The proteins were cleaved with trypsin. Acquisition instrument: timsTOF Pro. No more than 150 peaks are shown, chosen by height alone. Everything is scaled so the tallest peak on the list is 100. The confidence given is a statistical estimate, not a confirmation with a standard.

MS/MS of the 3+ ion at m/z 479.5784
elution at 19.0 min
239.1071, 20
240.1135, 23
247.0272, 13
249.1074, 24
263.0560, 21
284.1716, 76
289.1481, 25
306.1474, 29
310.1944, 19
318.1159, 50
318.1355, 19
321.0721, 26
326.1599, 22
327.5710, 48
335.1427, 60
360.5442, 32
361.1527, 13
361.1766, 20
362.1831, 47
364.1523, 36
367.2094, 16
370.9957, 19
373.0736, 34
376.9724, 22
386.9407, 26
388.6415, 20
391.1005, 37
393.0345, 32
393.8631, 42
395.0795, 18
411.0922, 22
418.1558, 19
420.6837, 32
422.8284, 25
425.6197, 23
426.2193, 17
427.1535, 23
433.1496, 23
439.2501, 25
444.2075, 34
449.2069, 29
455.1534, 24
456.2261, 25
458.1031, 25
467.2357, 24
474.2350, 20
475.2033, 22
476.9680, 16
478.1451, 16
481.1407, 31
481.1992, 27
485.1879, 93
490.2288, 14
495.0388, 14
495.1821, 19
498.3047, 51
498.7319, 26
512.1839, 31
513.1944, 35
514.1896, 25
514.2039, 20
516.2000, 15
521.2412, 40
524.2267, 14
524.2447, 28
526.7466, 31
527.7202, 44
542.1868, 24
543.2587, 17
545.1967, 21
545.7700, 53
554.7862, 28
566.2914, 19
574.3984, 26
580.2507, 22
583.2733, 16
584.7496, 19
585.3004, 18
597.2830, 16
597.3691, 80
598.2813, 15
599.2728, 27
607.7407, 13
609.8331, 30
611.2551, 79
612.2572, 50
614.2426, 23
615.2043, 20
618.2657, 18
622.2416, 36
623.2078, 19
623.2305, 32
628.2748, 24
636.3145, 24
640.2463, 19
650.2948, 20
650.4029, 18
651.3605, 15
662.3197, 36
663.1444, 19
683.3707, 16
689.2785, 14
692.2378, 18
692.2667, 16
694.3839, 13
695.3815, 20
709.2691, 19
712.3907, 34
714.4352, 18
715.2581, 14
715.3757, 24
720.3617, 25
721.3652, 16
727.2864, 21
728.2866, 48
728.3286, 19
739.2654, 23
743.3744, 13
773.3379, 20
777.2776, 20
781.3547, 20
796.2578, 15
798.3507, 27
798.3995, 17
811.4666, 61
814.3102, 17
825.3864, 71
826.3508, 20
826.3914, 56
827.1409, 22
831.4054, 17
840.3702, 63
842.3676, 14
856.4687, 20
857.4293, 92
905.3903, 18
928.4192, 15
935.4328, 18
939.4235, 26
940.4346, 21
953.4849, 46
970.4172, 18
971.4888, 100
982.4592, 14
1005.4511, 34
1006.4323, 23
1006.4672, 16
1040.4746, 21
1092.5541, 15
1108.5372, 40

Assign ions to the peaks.
ion	m/z
y2	284.1716
y4	498.3047
y5	597.3691
y6	712.3907
y7	811.4666
y8	971.4888
y9	1108.5372
y9²⁺	554.7862
y11²⁺	662.3197
b7	840.3702
b7²⁺	420.6837
b8	939.4235
y3-H2O	367.2094
y6-H2O	694.3839
y6-NH3	695.3815
y8-H2O	953.4849
y9-H2O²⁺	545.7700
b4-NH3	449.2069
b8 isotope	940.4346

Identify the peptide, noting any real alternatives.
ISQHC(cam)VDVLTHK
Certainty: 99%

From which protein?
A disintegrin and metalloproteinase with thrombospondin motifs 13 isoform X1 (adamts13, A0A6P6MU80, Carassius auratus), residues 839 to 850.

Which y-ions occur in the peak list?
y2, y4, y5, y6, y7, y8, y9 and y11.